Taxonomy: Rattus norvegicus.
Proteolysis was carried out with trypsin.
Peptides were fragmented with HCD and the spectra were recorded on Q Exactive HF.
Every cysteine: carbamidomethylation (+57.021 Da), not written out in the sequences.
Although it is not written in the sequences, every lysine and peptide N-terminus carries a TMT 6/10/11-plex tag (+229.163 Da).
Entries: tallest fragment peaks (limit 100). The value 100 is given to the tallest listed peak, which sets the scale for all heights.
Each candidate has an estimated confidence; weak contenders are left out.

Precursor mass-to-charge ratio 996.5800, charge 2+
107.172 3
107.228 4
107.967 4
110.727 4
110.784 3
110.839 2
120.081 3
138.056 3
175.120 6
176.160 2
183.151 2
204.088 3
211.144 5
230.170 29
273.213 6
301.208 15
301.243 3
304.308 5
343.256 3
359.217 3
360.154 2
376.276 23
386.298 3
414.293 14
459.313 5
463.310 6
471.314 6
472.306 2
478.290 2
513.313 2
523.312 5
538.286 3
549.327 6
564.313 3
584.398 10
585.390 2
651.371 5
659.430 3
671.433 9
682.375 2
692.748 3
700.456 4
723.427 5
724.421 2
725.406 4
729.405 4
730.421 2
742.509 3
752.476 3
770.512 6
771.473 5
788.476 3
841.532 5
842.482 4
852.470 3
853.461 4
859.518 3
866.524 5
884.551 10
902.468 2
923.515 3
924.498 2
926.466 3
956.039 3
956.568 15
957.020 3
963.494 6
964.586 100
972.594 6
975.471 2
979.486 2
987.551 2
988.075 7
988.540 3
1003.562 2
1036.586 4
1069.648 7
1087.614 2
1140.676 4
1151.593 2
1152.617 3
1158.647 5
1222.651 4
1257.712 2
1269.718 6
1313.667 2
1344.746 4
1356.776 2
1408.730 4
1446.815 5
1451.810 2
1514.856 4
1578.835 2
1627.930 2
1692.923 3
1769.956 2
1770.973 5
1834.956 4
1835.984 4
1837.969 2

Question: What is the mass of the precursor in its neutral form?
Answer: 1991.145 Da, obtained as 2 × (m/z − 1.00728).

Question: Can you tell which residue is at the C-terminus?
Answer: Lysine, symbol K.

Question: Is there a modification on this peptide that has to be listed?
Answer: Yes, it bears oxidation on M14.

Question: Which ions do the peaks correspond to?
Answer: intact tag = 230.170, y1 = 376.276, b8 = 956.568, b1 = 301.208, b2 = 414.293, b4 = 584.398, b5 = 671.433, b9 = 1069.648, parent-NH3++ = 988.075, b6 = 770.512, b3 = 471.314, a1 = 273.213, y7-CH4SO = 972.594, b11 = 1269.718, y4 = 723.427, y2-CH4SO = 459.313, b7 = 841.532, y2 = 523.312, y9 = 1222.651, y13-CH4SO = 1514.856, y7 = 1036.586, y11 = 1408.730, b10 = 1140.676, y4-CH4SO = 659.430, y5-CH4SO = 788.476, a2 = 386.298, b6-H2O = 752.476, y6 = 923.515, y5 = 852.470, y8-CH4SO = 1087.614, y13 = 1578.835, b12 = 1356.776, b13-H2O = 1451.810

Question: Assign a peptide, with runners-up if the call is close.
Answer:
  AIGLSVADLAESIM(ox)K - 0.99

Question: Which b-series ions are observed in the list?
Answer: b1, b2, b3, b4, b5, b6, b7, b8, b9, b10, b11 and b12.

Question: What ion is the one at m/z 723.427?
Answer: m/z 723.427 is assigned as y4, that is, the last 4 residues (SIMK), charge 1+.

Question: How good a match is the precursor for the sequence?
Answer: With a calculated m/z of 996.5762, the error comes to +3.8 ppm.